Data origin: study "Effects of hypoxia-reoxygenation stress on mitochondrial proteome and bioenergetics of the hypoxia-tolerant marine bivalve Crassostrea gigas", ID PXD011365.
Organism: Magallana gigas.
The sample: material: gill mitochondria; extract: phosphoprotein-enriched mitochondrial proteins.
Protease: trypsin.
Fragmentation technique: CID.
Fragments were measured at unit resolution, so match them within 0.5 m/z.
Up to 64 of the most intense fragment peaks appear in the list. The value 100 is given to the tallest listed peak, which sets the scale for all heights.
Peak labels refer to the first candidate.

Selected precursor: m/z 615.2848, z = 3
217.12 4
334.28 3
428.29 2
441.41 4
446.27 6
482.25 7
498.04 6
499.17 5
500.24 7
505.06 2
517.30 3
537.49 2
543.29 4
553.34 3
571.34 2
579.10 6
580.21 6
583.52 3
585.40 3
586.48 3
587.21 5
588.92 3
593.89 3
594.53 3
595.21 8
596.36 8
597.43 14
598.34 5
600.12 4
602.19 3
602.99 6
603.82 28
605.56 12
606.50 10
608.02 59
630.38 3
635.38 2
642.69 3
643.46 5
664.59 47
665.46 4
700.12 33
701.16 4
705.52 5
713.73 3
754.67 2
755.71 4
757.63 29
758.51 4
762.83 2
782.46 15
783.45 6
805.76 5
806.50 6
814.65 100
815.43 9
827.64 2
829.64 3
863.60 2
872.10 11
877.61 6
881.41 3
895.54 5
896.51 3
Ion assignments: y5 (782.46); y6 +V (881.41); y9(2+) +GYL (608.02); y10(2+) +L (664.59); y11(2+) +A (700.12); y12(2+) +D (757.63); y13(2+) +N (814.65); y14(2+) +D (872.10); b2 +TD (217.12); b4 +ND (446.27); b5 +A (517.30); b6 +L (630.38); y5 iso1 (783.45)
Best candidate: TDNDALGYLVYHFC[Carbamidomethyl]R (secure)
Modifications: carbamidomethylation on C14; Molecular formula: C82H118N22O25S; Calculated monoisotopic mass: 1842.8359 Da; Cleavages seen: 8 of 14; Measured neutral mass: 1842.833 Da